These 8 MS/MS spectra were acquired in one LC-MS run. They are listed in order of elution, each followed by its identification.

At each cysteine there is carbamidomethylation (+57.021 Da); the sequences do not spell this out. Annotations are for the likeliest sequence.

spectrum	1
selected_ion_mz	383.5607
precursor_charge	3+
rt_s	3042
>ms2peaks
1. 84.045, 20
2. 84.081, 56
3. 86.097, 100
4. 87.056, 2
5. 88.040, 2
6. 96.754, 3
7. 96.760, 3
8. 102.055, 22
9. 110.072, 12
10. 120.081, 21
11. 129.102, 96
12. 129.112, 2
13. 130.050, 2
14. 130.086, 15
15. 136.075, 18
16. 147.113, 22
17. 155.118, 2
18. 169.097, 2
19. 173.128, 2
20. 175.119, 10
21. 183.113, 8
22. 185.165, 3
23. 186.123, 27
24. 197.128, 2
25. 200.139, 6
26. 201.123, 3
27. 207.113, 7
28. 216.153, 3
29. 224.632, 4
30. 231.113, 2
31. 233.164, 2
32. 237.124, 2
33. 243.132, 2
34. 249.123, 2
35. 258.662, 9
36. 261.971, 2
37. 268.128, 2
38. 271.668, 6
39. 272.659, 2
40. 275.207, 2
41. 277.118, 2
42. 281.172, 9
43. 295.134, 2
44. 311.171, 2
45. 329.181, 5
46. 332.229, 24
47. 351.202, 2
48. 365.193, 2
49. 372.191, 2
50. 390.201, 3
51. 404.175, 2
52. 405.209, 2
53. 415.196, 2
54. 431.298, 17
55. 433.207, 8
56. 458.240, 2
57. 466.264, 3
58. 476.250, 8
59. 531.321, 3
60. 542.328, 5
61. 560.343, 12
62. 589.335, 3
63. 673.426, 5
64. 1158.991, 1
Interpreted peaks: 84.045 imm E-H2O, 84.081 imm K-NH3, 86.097 imm L/I, 102.055 imm E, 120.081 imm F, 129.102 y1-H2O, 130.086 y1-NH3, 147.113 y1, 183.113 b2-NH3, 186.123 internal GK, 200.139 b2, 216.153 y4++, 243.132 internal IE, 249.123 internal EF-CO, 271.668 y5-H2O++, 275.207 y2, 277.118 internal EF, 311.171 b3-H2O, 329.181 b3, 332.229 y3, 372.191 internal EFI-H2O, 390.201 internal EFI, 431.298 y4, 458.240 b4-H2O, 466.264 y8-H2O++, 476.250 b4, 542.328 y5-H2O, 560.343 y5, 589.335 b5, 673.426 y6
Sequences that fit:
- AKEFIEVGKK [99%]

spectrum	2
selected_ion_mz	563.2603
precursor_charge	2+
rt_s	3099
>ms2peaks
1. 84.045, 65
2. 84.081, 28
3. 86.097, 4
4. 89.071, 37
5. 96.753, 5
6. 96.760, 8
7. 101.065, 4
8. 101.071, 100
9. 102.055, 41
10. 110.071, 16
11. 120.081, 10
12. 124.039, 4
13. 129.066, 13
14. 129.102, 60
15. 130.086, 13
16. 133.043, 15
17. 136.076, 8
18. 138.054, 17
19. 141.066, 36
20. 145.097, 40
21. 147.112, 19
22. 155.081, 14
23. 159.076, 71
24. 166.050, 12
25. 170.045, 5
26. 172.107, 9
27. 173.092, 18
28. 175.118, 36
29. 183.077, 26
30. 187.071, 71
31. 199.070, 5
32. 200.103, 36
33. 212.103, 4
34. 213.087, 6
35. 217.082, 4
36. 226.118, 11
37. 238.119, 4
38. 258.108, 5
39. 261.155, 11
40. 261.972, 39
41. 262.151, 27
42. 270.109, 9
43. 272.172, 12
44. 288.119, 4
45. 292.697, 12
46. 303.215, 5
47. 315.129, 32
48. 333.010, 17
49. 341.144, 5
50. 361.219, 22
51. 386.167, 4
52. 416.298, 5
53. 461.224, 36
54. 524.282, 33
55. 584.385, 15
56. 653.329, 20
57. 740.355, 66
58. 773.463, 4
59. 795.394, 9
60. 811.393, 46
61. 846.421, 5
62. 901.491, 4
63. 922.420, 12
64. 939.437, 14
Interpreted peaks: 84.045 imm E-H2O, 101.071 imm Q, 102.055 imm E, 136.076 imm Y, 159.076 a2, 175.118 y1, 187.071 b2, 262.151 y2, 270.109 internal ASE-H2O, 288.119 internal ASE, 315.129 b3, 361.219 y3, 386.167 b4, 461.224 y8-H2O++, 524.282 y4, 653.329 y5, 740.355 y6, 811.393 y7, 922.420 y8-NH3
Sequences that fit:
- GEQASEYVSR [99%]

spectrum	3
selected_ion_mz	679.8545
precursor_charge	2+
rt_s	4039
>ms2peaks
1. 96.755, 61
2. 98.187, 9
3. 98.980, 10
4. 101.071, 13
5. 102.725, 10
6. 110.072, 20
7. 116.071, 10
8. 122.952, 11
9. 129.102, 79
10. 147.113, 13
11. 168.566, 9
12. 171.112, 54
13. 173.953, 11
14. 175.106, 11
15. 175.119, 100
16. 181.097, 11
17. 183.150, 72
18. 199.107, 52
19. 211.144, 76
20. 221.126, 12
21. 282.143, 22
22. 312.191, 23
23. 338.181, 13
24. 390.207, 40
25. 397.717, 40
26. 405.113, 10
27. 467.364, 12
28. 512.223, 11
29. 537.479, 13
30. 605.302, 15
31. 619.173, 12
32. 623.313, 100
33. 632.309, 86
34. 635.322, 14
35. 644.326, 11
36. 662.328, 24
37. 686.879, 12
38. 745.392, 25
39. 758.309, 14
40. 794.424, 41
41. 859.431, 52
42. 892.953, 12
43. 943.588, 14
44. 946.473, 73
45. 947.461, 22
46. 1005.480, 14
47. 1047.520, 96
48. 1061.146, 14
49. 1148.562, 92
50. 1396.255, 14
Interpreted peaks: 101.071 imm Q, 171.112 internal PT-CO, 175.119 y1, 181.097 internal PT-H2O, 183.150 a2, 199.107 internal PT, 211.144 b2, 312.191 b3, 390.207 y3, 623.313 y11++, 632.309 y5, 745.392 y6, 859.431 y7, 946.473 y8, 1047.520 y9, 1148.562 y10
Sequences that fit:
- LPTTSNINQSQR [99%]

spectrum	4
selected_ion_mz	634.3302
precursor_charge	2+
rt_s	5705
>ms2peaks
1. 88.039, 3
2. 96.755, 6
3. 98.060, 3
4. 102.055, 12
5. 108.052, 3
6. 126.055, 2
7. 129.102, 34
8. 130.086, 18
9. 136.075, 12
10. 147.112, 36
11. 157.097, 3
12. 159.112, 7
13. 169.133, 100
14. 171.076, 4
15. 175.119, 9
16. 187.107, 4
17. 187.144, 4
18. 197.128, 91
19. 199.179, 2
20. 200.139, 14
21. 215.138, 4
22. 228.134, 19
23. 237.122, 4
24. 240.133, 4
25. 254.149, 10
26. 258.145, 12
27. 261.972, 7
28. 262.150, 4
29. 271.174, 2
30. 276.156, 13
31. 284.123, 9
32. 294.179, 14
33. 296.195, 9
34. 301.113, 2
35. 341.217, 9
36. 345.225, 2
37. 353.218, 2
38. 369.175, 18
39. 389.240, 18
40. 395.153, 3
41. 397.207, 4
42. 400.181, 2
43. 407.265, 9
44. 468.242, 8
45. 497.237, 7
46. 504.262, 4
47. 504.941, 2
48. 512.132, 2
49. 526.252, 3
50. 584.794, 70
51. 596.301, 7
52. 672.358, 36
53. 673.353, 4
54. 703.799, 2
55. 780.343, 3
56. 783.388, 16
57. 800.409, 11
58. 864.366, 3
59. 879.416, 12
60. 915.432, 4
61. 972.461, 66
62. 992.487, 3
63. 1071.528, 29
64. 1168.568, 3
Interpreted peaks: 88.039 imm D, 102.055 imm E, 129.102 y1-H2O, 130.086 y1-NH3, 147.112 y1, 157.097 internal VG, 169.133 a2, 197.128 b2, 254.149 internal PVG, 258.145 y2-H2O, 276.156 y2, 284.123 internal PAD, 296.195 b3, 301.113 internal GDQ, 353.218 b4, 369.175 internal PVGD, 389.240 y3, 397.207 internal PADI, 400.181 internal VGDQ, 468.242 b5, 497.237 internal PVGDQ, 504.262 y4, 526.252 internal PADIE, 584.794 y11++, 596.301 b6, 672.358 y6, 783.388 y7-NH3, 800.409 y7, 879.416 b9, 915.432 y8, 972.461 y9, 992.487 b10, 1071.528 y10, 1168.568 y11
Sequences that fit:
- VPVGDQPADIEK [99%]

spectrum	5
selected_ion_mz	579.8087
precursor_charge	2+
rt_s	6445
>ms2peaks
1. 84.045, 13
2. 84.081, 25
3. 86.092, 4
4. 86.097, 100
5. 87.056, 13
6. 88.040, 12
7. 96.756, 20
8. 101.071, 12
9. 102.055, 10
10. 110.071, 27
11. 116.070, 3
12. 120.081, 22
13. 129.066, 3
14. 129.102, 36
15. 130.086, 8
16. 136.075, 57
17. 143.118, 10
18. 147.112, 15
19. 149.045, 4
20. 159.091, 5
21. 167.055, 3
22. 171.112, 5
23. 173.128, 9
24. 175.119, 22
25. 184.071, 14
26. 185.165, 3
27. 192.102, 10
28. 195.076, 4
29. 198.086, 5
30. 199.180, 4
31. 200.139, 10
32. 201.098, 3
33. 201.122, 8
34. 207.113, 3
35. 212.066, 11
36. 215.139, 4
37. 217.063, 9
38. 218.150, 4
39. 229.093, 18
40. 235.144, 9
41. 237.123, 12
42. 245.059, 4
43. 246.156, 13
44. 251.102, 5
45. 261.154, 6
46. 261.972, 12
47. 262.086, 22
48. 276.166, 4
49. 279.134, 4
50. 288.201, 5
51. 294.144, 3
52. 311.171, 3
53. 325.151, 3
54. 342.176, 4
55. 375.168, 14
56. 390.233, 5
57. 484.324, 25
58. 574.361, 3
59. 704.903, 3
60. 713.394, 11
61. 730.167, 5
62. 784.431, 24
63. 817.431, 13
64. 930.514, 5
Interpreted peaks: 84.045 imm Q-NH3, 84.081 imm K-NH3, 86.097 imm L/I, 87.056 a1, 88.040 imm D, 101.071 imm Q, 129.102 y1-H2O, 130.086 y1-NH3, 147.112 y1, 200.139 y2-H2O, 201.098 a2, 201.122 y2-NH3, 212.066 b2-NH3, 218.150 y2, 229.093 b2, 325.151 b3-NH3, 342.176 b3, 390.233 y4, 574.361 y6, 817.431 y8, 930.514 y9
Sequences that fit:
- NNLDQALTAAK [99%]

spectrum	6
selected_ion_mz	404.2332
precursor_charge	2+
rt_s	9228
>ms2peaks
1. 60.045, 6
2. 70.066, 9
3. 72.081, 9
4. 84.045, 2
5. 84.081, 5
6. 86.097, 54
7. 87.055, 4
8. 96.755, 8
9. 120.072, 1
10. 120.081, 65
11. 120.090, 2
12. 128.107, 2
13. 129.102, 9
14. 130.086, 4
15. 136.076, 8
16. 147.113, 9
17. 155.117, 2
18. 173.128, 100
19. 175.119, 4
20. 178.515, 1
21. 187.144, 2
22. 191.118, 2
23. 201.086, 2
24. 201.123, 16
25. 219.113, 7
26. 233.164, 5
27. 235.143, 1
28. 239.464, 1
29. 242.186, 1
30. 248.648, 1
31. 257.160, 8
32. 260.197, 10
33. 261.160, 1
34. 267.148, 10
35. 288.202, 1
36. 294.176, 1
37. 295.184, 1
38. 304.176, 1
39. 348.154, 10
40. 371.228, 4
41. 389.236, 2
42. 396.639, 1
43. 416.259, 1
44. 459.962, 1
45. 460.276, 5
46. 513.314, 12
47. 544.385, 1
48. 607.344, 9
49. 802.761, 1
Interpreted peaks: 60.045 a1, 84.045 imm E-H2O, 84.081 imm K-NH3, 86.097 imm L/I, 120.081 imm F, 129.102 y1-H2O, 130.086 y1-NH3, 147.113 y1, 173.128 a2, 191.118 internal FA-CO, 201.086 internal AE, 201.123 b2, 219.113 internal FA, 233.164 internal LF-CO, 242.186 y2-H2O, 260.197 y2, 261.160 internal LF, 304.176 y5++, 348.154 internal FAE, 371.228 y3-H2O, 389.236 y3, 460.276 y4, 607.344 y5
Sequences that fit:
- SLFAELK [98%]

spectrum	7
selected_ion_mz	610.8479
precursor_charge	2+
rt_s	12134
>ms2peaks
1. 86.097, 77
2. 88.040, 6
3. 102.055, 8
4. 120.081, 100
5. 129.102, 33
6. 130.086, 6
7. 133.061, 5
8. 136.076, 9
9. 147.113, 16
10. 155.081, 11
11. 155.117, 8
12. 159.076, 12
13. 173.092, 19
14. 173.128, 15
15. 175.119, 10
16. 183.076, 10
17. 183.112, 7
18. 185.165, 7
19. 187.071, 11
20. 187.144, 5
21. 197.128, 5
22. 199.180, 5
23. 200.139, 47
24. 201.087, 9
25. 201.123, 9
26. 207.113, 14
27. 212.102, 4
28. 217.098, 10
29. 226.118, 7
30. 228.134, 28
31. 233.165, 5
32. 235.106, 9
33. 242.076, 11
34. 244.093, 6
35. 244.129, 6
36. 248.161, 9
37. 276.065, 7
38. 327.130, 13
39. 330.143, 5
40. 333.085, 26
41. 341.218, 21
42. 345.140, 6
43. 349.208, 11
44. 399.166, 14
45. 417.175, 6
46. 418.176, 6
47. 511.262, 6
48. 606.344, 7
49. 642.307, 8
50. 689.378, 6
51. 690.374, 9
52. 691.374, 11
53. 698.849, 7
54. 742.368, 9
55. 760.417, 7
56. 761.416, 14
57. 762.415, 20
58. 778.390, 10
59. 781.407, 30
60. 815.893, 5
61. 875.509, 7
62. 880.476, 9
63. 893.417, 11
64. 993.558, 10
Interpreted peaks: 86.097 imm L/I, 120.081 imm F, 129.102 y1-H2O, 130.086 y1-NH3, 147.113 y1, 197.128 internal VP, 200.139 a2, 228.134 b2, 341.218 b3, 781.407 y7, 880.476 y8, 993.558 y9
Sequences that fit:
- NILVPTFTTSK [90%]
Apparently also in the isolation window: EAFSLFDKDGDGSITTK (3+), giving 201.087 b2, 248.161 y2, 349.208 y3, 606.344 y6, 778.390 y8, 893.417 y9

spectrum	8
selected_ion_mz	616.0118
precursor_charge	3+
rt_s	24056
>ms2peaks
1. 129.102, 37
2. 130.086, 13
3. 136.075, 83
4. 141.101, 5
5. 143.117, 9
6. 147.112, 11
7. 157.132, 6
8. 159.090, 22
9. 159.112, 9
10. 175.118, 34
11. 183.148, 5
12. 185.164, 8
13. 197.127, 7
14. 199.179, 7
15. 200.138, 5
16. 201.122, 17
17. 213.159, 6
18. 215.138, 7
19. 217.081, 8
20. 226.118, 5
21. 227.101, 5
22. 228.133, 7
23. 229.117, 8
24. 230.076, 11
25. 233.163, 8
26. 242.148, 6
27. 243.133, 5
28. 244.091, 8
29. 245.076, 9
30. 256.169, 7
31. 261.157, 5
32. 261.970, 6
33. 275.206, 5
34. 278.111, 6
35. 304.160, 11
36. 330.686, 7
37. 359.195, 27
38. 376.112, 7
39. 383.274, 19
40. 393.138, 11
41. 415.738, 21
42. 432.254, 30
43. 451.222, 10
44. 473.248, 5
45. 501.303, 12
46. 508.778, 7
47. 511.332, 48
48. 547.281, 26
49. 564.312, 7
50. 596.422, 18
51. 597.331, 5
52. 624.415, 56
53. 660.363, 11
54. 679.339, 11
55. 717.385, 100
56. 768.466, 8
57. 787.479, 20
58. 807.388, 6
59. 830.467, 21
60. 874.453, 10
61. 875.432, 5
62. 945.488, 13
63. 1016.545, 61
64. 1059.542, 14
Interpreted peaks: 136.075 imm Y, 175.118 y1, 201.122 internal DI-CO, 229.117 internal DI, 230.076 internal ND, 242.148 internal IQ, 256.169 b4++, 278.111 internal YN, 304.160 y2, 330.686 y5++, 359.195 y6++, 383.274 b3, 393.138 internal YND, 415.738 y7++, 432.254 y3, 473.248 y8++, 508.778 b8++, 511.332 b4, 547.281 y4, 596.422 a5, 624.415 b5, 660.363 y5, 717.385 y6, 787.479 b6, 830.467 y7, 945.488 y8, 1016.545 b8, 1059.542 y9
Sequences that fit:
- RLIQLYNDIGIDKER [99%]

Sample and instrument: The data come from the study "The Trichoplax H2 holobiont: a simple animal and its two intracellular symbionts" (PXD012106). Sample species: Trichoplax sp. H2. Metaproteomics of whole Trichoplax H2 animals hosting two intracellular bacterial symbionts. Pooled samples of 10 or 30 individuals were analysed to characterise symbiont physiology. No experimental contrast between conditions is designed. The sample: material: whole animals. The protease used was trypsin. Note that the data were acquired on Q Exactive with HCD fragmentation.